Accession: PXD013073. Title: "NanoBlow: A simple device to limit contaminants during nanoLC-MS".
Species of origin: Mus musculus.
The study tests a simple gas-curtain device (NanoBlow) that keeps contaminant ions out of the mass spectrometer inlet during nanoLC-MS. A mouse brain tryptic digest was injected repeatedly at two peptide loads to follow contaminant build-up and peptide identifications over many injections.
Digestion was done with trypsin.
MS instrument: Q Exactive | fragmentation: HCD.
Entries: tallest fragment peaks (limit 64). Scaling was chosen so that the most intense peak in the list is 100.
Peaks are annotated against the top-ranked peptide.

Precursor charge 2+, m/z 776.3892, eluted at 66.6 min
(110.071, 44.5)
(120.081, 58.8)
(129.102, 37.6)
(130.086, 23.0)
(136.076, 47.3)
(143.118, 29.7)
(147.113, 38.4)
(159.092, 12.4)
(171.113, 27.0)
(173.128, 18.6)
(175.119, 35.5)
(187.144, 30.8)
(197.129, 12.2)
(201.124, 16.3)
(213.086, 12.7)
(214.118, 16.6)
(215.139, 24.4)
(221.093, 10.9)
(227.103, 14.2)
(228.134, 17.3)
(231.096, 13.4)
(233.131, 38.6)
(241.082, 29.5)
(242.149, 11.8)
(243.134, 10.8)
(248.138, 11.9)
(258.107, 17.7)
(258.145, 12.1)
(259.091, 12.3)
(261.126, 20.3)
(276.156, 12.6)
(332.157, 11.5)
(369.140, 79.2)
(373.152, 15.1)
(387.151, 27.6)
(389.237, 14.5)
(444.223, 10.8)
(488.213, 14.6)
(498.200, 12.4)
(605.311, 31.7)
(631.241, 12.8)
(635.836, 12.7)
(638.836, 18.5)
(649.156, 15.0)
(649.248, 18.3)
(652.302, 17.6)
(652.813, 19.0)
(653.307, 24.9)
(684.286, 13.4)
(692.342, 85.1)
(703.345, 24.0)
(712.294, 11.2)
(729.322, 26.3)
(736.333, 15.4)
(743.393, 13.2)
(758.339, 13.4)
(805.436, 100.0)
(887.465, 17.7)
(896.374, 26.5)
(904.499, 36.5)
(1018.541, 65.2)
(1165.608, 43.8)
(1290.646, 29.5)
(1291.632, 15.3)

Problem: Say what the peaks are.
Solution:
147.113: y1
276.156: y2
389.237: y3
605.311: y5
692.342: y6
805.436: y7
904.499: y8
1018.541: y9
1165.608: y10
259.091: b2
387.151: b3
129.102: y1-18
130.086: y1-17
258.145: y2-18
887.465: y8-17
703.345: y12-17^2
241.082: b2-18
369.140: b3-18
631.241: b5-17
729.322: b6-18
231.096: a2
173.128: internal LS-28
201.124: internal LS
214.118: internal NV
215.139: internal EL-28
243.134: internal EL
258.107: internal EQ
120.081: imm. F

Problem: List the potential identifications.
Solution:
1. EEQFNVLSSELEK | 0.99

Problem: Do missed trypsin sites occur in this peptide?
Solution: The peptide contains none.

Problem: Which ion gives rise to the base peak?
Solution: At m/z 805.436 the ion is y7, which denotes the last 7 residues (LSSELEK), charge 1+.

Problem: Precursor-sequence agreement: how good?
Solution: A theoretical m/z of 776.3805 puts the error at +11.2 ppm.

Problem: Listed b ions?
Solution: b2 and b3.